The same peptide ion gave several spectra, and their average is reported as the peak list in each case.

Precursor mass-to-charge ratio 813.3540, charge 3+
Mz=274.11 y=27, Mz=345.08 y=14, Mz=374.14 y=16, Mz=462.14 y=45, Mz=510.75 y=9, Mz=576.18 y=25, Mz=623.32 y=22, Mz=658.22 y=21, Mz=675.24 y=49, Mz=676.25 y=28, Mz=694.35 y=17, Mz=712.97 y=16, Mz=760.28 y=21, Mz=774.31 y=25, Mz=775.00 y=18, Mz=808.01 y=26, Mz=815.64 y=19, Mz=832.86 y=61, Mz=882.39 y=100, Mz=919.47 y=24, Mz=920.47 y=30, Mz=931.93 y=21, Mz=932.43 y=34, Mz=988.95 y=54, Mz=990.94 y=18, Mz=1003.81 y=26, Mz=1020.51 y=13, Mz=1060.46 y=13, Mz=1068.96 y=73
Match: DWC(cam)NVVTC(cam)HMDTPQAYVWR
Estimated probability: 0.99
Modifications: carbamidomethylation on C3 and carbamidomethylation on C8 | Formula: C106H152N30O31S3 | Monoisotopic mass: 2437.0402 Da | Explained intensity: 85% | Bonds covered: 10 of 18 | Residues the ladder does not order: T7-D11, P13-Q14, Y16-R19
Matched peaks: 882.39 [y14^2]; 1068.96 [y17^2]; 832.86 [y13^2]; 988.95 [y16^2]; 675.24 [b5]; 462.14 [b3]; 932.43 [y15^2 iso1]; 676.25 [b5 iso1]; 274.11 [a2]; 576.18 [b4]; 774.31 [b6]; 919.47 [y7]; 623.32 [y4]; 658.22 [b5-NH3]; 931.93 [y15^2]; 760.28 [b12^2]; 775.00 [y18^3]; 694.35 [y5]; 374.14 [internal-C(cam)NV]; 712.97 [y17^3]; 1060.46 [y17-NH3^2]; 1020.51 [y8]; 510.75 [y8^2]

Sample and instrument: organism=Zea mays. Spectra were acquired by CID fragmentation.